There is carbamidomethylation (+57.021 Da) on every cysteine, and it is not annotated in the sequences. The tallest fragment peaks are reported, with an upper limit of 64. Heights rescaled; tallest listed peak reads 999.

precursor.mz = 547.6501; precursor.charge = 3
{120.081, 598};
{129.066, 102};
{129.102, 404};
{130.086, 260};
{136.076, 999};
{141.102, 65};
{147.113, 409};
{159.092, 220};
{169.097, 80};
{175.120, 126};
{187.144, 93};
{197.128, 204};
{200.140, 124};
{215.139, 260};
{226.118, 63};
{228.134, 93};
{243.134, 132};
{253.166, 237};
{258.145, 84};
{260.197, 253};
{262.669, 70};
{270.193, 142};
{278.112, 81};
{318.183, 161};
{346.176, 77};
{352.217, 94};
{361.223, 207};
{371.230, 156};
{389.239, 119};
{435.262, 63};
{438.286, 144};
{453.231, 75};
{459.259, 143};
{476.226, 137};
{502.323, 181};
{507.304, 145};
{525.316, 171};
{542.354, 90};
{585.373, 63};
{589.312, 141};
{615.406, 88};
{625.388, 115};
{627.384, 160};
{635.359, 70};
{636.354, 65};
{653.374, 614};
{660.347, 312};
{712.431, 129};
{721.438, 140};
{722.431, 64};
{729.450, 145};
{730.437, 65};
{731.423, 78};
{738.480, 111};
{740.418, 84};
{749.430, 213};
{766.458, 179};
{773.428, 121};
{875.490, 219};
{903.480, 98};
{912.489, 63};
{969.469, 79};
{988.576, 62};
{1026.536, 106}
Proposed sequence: no peptide assigned
Precursor neutral mass: 1639.928 Da

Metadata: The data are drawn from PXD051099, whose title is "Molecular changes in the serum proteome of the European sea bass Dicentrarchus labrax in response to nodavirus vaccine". Taxon: Dicentrarchus labrax. Digestion of the proteins employed trypsin. Mass spectrometer used: Orbitrap Exploris 480.